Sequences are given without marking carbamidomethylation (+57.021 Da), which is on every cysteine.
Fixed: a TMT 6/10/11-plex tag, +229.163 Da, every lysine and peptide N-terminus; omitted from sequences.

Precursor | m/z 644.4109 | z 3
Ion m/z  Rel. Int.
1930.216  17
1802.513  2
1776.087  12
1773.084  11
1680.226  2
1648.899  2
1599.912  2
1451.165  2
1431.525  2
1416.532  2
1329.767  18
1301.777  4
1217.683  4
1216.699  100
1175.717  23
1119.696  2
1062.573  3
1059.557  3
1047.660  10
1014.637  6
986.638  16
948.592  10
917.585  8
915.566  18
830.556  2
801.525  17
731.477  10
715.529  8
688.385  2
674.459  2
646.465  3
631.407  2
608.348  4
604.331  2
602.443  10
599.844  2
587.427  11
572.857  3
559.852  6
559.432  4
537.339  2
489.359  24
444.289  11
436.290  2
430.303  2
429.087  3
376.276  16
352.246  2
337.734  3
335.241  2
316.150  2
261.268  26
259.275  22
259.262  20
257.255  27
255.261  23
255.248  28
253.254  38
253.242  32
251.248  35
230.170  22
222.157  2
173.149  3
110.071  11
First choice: KSGPSVSDLILK, probability 0.99
Monoisotopic mass: 1930.2071 Da | Precursor mass error: +1.9 ppm | Matched intensity: 40% | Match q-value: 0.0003 | Species: Cyprinodon variegatus | Observed mass: 1930.211 Da | Residues whose order the peaks leave open: P4-S5
Fragment ions:
y1: 376.276
y2: 489.359
y3: 602.443
y4: 715.529
y5: 830.556
y6: 917.585
b1: 587.427
b2: 674.459
b2(2+): 337.734
b3: 731.477
b5: 915.566
b6: 1014.637
b8: 1216.699
b9: 1329.767
b8-H2O(2+): 599.844
a1: 559.432
a2: 646.465
a6: 986.638
a9: 1301.777
internal SDL: 316.150
intact tag: 230.170

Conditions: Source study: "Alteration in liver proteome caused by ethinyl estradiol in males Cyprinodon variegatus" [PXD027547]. organism=Cyprinodon variegatus. The protease used was trypsin. Acquisition instrument: LTQ Orbitrap Elite.